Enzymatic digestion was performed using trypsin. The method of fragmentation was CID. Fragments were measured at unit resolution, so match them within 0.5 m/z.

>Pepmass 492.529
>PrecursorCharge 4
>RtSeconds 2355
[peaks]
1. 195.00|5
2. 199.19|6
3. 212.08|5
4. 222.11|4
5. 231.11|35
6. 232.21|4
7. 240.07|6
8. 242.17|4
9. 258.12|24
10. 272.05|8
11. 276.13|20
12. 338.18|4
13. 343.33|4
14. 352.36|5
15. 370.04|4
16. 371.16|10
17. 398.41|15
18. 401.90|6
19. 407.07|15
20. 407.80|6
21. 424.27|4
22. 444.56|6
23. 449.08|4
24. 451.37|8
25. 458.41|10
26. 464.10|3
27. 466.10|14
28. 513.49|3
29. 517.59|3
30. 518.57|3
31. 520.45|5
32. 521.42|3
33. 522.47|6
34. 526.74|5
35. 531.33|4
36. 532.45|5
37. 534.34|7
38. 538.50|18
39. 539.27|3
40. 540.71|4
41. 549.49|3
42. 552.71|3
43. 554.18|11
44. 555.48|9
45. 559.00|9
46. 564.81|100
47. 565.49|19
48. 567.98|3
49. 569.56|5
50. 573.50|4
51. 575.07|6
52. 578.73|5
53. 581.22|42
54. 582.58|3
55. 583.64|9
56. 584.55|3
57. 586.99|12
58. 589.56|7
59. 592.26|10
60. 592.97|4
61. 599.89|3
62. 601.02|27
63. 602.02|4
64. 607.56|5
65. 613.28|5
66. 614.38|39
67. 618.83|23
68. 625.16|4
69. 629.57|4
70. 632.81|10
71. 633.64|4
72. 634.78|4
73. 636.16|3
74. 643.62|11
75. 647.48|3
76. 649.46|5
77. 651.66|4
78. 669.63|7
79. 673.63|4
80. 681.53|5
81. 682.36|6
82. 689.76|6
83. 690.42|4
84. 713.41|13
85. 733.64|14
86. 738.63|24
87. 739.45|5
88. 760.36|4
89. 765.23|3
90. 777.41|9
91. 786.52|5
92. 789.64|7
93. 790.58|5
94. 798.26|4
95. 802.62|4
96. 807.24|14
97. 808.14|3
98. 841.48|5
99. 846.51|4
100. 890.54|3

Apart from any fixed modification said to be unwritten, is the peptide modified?
None to report.

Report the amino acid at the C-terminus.
It is lysine (K).

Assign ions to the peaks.
564.81: b14^3
581.22: y14^3
738.63: y12^2
258.12: y2-H2O
618.83: y15^3
276.13: y2
538.50: y13^3
398.41: y6^2
807.24: y13^2
586.99: b10^2
554.18: y4
643.62: b11^2
632.81: y10^2
458.41: b8^2
777.41: y6-H2O
583.64: y9^2
682.36: y5
802.62: b7

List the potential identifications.
LLKHPNVIQELKYDEK (prob. 99%)